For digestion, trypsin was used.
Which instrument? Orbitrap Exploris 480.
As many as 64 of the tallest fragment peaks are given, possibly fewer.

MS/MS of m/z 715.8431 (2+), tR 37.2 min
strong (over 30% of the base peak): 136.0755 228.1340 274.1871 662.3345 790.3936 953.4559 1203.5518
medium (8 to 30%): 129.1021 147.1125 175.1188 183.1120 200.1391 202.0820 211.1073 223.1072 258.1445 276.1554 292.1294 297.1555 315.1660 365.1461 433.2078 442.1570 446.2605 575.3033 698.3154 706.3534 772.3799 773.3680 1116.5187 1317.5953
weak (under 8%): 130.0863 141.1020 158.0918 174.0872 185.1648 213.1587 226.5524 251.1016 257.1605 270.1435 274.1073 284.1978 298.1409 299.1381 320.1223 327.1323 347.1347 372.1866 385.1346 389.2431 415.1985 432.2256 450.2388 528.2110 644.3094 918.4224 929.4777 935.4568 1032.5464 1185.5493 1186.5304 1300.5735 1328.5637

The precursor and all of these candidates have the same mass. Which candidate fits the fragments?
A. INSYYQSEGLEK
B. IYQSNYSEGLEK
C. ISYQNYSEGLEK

Option A.

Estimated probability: 99%
Labelled peaks:
y1-18	129.1021
y1-17	130.0863
Imm-Y	136.0755
y1	147.1125
internal-NS-28	174.0872
a2	200.1391
internal-NS	202.0820
b2-17	211.1073
internal-SY-28	223.1072
b2	228.1340
internal-SY	251.1016
y2-18	258.1445
y2	276.1554
internal-YQ	292.1294
b3-18	297.1555
b3-17	298.1409
internal-YY-28	299.1381
b3	315.1660
internal-YY	327.1323
internal-NSY-18	347.1347
internal-NSY	365.1461
y3	389.2431
y4	446.2605
internal-NSYY	528.2110
y5	575.3033
y6	662.3345
y7-18	772.3799
y7-17	773.3680
y7	790.3936
y8	953.4559
y9	1116.5187
y10-18	1185.5493
y10-17	1186.5304
y10	1203.5518
y11-17	1300.5735
y11	1317.5953